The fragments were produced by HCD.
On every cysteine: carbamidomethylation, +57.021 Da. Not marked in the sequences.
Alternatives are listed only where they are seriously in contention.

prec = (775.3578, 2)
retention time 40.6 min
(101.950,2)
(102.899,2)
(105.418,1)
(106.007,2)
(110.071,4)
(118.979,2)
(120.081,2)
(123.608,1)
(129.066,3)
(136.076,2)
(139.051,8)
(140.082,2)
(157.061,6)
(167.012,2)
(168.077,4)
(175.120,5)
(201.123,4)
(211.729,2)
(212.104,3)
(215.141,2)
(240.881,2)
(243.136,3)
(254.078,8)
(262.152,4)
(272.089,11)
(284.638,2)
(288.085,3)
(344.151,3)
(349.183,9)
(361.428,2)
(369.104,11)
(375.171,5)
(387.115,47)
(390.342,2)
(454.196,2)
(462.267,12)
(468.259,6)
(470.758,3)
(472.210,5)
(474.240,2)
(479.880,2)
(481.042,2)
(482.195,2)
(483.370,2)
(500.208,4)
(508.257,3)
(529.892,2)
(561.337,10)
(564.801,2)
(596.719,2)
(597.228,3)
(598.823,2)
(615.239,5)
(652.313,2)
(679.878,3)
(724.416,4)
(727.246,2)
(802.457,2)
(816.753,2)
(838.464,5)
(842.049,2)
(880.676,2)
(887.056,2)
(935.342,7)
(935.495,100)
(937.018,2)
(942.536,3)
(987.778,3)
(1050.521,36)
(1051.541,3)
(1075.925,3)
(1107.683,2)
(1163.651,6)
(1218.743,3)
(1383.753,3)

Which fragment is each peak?
m/z 175.120: y1
m/z 262.152: y2
m/z 349.183: y3
m/z 462.267: y4
m/z 561.337: y5
m/z 935.495: y8
m/z 468.259: y8++
m/z 1050.521: y9
m/z 157.061: b2
m/z 272.089: b3
m/z 387.115: b4
m/z 500.208: b5
m/z 139.051: b2-H2O
m/z 254.078: b3-H2O
m/z 369.104: b4-H2O
m/z 482.195: b5-H2O
m/z 129.066: a2
m/z 201.123: int LS
m/z 212.104: int PN
m/z 288.085: int GDD
m/z 375.171: int PNY
m/z 136.076: Y immonium

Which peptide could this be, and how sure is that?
{"[Acetyl]-GGDDLDPNYVLSSR": "near certain, 99%"}

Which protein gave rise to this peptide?
Creatine kinase B-type (CKB, P12277), residues 117 to 130; number of other genes with the same peptide: 1.